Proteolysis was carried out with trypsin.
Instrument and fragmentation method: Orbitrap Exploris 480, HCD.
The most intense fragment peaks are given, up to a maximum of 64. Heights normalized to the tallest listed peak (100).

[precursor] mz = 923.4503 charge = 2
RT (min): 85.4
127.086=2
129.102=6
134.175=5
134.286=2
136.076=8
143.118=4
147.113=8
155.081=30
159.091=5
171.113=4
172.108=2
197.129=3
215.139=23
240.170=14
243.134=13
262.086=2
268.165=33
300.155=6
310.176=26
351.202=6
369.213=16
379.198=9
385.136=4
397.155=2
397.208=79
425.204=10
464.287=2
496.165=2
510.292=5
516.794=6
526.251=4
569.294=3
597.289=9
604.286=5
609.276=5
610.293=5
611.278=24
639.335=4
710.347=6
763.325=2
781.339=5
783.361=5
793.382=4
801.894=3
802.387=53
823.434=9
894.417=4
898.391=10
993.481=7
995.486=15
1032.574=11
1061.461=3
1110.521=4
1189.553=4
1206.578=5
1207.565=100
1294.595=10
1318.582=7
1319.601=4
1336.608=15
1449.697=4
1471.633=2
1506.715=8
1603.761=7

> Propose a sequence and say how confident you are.
ELPGLEPDGDLVWN(+0.98)YK (confident)

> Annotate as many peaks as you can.
y(1) at 147.11, y(2) at 310.18, y(3) at 425.20, y(4) at 611.28, y(5) at 710.35, y(6) at 823.43, y(8) at 995.49, y(9) at 1110.52, y(10) at 1207.57, y(10)(2+) at 604.29, y(11) at 1336.61, y(12) at 1449.70, y(13) at 1506.72, y(14) at 1603.76, y(14)(2+) at 802.39, b(2) at 243.13, b(4) at 397.21, b(5) at 510.29, b(6) at 639.34, y(1)-H2O at 129.10, y(10)-H2O at 1189.55, y(11)-H2O at 1318.58, y(14)-H2O(2+) at 793.38, b(4)-H2O at 379.20, a(2) at 215.14, a(4) at 369.21, internal PG-CO at 127.09, internal GL-CO at 143.12, internal PG at 155.08, internal GL at 171.11, internal LPG at 268.17, internal GLE at 300.16, internal PDGD at 385.14, internal PDGDLV at 597.29, imm Y at 136.08, imm W at 159.09

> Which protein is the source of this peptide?
Dihydrolipoyl dehydrogenase (Pden_0611, A1AZM9), residues 148 to 163.

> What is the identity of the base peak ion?
m/z 1207.565 is due to y(10), that is, the last 10 residues (PDGDLVWNYK), charge 1+.